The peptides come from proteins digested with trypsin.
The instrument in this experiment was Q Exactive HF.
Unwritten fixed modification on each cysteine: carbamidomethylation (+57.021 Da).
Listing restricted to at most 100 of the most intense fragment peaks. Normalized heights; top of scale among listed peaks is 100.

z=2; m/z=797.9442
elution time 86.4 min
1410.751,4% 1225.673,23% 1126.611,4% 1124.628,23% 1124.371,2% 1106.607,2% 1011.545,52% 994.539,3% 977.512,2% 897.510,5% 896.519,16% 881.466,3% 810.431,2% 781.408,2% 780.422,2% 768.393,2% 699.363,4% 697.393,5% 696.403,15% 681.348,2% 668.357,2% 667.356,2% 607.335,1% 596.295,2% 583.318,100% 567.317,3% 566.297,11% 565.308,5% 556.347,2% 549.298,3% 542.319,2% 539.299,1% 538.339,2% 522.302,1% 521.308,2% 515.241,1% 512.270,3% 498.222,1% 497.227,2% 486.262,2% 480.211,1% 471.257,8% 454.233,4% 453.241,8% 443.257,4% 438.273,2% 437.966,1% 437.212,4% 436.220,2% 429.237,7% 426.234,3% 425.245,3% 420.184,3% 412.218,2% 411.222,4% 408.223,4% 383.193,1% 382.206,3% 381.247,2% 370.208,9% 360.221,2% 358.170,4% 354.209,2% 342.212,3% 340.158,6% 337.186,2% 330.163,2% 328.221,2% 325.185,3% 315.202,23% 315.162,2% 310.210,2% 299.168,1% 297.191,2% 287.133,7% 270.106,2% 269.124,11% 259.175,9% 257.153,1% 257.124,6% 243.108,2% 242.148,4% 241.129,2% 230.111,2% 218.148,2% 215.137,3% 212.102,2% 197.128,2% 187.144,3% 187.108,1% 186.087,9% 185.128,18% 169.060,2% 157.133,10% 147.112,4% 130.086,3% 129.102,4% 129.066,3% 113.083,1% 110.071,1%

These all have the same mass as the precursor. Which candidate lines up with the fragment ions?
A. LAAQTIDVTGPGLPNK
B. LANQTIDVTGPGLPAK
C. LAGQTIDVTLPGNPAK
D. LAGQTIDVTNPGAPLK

C (LAGQTIDVTLPGNPAK).

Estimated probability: 0.99
Marked peaks: 147.11 [y1 +K], 218.15 [y2 +A], 315.20 [y3 +P], 429.24 [y4 +N], 486.26 [y5 +G], 583.32 [y6 +P], 696.40 [y7 +L], 896.52 [y9 +VT], 1011.55 [y10 +D], 1124.63 [y11 +I], 1225.67 [y12 +T], 1410.75 [y14 +GQ], 185.13 [b2 +LA], 242.15 [b3 +G], 370.21 [b4 +Q], 471.26 [b5 +T], 699.36 [b7 +ID], 129.10 [y1-H2O], 130.09 [y1-NH3], 297.19 [y3-H2O], 412.22 [y4-NH3], 566.30 [y6-NH3], 1106.61 [y11-H2O], 668.36 [y13-H2O^2], 453.24 [b5-H2O], 454.23 [b5-NH3], 567.32 [b6-NH3], 681.35 [b7-H2O], 780.42 [b8-H2O], 781.41 [b8-NH3], 881.47 [b9-H2O], 157.13 [a2], 342.21 [a4], 443.26 [a5], 129.07 [internal-AG], 186.09 [internal-GQ], 187.14 [internal-TI-CO], 197.13 [internal-TI-H2O], 212.10 [internal-NP], 215.14 [internal-TI], 230.11 [internal-QT], 257.12 [internal-AGQ], 269.12 [internal-PGN], 287.13 [internal-GQT], 330.16 [internal-TID], 340.16 [internal-GNPA], 358.17 [internal-AGQT], 382.21 [internal-LPGN], 437.21 [internal-PGNPA]